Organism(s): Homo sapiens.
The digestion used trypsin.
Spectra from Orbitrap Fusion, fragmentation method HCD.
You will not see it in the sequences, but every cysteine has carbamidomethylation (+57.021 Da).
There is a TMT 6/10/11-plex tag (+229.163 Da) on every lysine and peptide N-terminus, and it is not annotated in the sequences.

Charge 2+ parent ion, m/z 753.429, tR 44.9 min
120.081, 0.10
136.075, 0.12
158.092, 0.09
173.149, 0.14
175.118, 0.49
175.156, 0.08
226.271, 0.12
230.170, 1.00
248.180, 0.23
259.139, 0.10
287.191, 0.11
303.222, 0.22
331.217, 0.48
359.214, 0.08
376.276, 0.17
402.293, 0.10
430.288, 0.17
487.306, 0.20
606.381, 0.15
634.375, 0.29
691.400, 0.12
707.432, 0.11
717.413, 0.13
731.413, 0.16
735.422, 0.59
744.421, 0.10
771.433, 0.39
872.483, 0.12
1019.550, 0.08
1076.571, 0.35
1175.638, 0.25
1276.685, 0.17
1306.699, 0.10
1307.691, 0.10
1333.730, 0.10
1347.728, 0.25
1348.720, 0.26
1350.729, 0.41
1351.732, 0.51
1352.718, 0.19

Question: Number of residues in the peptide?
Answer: It has 12 residues.

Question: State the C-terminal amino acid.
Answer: R, arginine.

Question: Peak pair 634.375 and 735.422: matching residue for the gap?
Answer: gap=101.047; residue=threonine (T); residue mass=101.048

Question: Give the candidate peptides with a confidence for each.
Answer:
1) TVGFTPPTSLTR | 99%

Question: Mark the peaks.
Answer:
tag ion	230.170
b5	735.422
y1	175.118
b1	331.217
y7	771.433
y10	1076.571
b4	634.375
y11	1175.638
a1	303.222
b3	487.306
b2	430.288
a4	606.381
b5-H2O	717.413
y8	872.483
a5	707.432
parent-H2O^2+	744.421
y2-NH3	259.139
imm(F)	120.081
a2	402.293
y1-NH3	158.092
y9	1019.550

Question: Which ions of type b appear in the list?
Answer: b1, b2, b3, b4 and b5.